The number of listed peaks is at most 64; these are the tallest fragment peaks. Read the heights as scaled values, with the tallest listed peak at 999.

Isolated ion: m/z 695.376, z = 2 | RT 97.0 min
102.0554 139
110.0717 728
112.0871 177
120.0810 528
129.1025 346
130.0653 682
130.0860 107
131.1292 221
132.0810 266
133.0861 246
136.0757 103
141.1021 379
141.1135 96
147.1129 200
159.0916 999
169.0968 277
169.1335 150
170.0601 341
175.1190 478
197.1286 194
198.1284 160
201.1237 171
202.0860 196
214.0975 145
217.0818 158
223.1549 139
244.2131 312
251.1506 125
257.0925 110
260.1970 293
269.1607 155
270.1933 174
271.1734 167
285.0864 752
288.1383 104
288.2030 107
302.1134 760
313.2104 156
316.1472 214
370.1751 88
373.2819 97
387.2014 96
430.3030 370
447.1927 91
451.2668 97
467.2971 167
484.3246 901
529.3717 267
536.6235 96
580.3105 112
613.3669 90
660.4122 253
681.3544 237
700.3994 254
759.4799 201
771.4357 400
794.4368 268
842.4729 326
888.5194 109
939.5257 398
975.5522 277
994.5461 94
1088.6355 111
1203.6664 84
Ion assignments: 102.0554 (imm(E)), 129.1025 (y1-H2O), 130.0860 (y1-NH3), 147.1129 (y1), 159.0916 (imm(W)), 260.1970 (y2), 288.1383 (int MVG), 302.1134 (b2), 373.2819 (y3), 387.2014 (a3), 430.3030 (y4), 447.1927 (int SEVM), 529.3717 (y5), 660.4122 (y6), 759.4799 (y7), 888.5194 (y8), 975.5522 (y9), 1088.6355 (y10), 1203.6664 (y11)
Sequences that fit:
  WDISEVMVGLLK	0.99
Formula: C64H104N14O18S | Monoisotopic mass: 1388.7374 Da | Matched intensity: 30% | Bond coverage: 11 of 11 | Organism: Homo sapiens | Stretches of unproven order: none

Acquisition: The sample was prepared from Homo sapiens. Peptides were fragmented with HCD.